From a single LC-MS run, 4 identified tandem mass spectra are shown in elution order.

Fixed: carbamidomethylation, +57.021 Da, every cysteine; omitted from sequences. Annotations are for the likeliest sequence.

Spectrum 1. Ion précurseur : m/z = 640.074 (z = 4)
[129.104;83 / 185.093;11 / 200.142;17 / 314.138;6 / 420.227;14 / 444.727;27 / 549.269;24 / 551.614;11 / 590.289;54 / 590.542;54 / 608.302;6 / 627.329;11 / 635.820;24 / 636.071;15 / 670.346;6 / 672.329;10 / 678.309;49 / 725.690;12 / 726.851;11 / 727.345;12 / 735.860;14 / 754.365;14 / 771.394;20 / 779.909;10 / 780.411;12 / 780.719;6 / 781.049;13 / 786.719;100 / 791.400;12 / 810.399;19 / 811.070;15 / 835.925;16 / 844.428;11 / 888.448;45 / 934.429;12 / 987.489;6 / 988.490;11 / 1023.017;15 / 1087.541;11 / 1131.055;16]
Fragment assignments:
y4	420.227
y5	549.269
y6	678.309
y7	791.400
y8	888.448
y8++	444.727
y13++	779.909
y14++	844.428
y17++	987.489
y18++	1023.017
y19++	1087.541
y20++	1131.055
y20+++	754.365
y21+++	786.719
y21++++	590.289
y22+++	810.399
b2	200.142
b14++	771.394
b17+++	627.329
b18+++	670.346
y14-NH3++	835.925
precursor-NH3++++	635.820
internal PS	185.093
internal PSE	314.138
y21++++ M+1	590.542
precursor-NH3++++ M+1	636.071
y13++ M+1	780.411
Potential peptides: {"KAPSEASAQEQ[Deamidated]REKQPLEESASR": "85%", "KAPSEASAQEQREKQ[Deamidated]PLEESASR": "15%"}

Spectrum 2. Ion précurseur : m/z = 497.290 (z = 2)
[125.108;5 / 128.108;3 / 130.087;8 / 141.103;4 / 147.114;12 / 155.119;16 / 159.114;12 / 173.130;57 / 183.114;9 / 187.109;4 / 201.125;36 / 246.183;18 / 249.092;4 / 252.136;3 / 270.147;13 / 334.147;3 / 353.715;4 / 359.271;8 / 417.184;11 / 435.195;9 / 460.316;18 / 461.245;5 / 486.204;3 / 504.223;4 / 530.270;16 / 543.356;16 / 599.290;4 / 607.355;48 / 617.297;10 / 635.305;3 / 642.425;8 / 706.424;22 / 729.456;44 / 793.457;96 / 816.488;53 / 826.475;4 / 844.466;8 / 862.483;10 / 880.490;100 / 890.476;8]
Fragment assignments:
y1	147.114
y2	246.183
y3	359.271
y4	460.316
y5	607.355
y6	706.424
y6++	353.715
y7	793.457
y8	880.490
b2	201.125
y1-NH3	130.087
y5-CH4SO	543.356
y6-CH4SO	642.425
y7-CH4SO	729.456
y8-CH4SO	816.488
y8-H2O	862.483
b2-H2O	183.114
b3-H2O	270.147
b6-H2O	617.297
a2	173.130
internal SV-CO	159.114
internal SV	187.109
internal M[Oxidation]T	249.092
internal SVM[Oxidation]	334.147
internal SVM[Oxidation]T	435.195
internal VM[Oxidation]TI	461.245
Potential peptides: {"LSSVM[Oxidation]TIVK": "99%"}

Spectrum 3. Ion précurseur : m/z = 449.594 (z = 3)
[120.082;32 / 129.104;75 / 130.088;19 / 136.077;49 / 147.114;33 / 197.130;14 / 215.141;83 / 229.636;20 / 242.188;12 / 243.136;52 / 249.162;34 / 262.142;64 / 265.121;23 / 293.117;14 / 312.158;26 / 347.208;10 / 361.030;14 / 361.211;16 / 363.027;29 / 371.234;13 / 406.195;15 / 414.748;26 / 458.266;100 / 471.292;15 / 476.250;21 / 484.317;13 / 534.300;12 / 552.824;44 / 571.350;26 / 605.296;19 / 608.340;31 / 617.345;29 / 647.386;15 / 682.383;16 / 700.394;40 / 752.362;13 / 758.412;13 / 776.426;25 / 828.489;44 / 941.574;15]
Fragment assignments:
y1	147.114
y2	262.142
y3	361.211
y4	458.266
y4++	229.636
y5	571.350
y6	700.394
y7	828.489
y7++	414.748
y8	941.574
y8++	471.292
y9++	552.824
y10++	617.345
b2	243.136
b5	647.386
b6	776.426
y1-H2O	129.104
y1-NH3	130.088
y6-H2O	682.383
y10-H2O++	608.340
b6-H2O	758.412
a2	215.141
internal PV	197.130
internal LK	242.188
internal EY-CO	265.121
internal EY	293.117
internal PVD	312.158
internal LKE	371.234
internal LKEL	484.317
internal EYLK	534.300
imm. Y	136.077
Potential peptides: {"LEYLKELPVDK": "99%"}

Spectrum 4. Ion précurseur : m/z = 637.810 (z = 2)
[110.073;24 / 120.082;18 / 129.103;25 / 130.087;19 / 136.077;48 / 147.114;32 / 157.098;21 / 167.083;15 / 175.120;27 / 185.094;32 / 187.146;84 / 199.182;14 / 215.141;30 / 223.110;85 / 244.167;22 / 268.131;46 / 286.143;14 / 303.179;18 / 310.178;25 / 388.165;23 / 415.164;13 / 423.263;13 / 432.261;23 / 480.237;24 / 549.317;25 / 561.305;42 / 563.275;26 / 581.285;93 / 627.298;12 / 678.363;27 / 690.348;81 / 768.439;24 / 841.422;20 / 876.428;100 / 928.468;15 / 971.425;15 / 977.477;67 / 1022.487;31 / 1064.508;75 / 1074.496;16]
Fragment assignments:
y1	175.120
y4	432.261
y5	561.305
y6	690.348
y7	876.428
y8	977.477
y9	1064.508
y10++	581.285
y8-H2O++	480.237
internal PST-H2O	268.131
internal PST	286.143
Potential peptides: {"[Acetyl]-APSTWEESGLR": "99%"}

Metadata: The analysed material came from Homo sapiens. enzyme=trypsin. Dissociation method: HCD.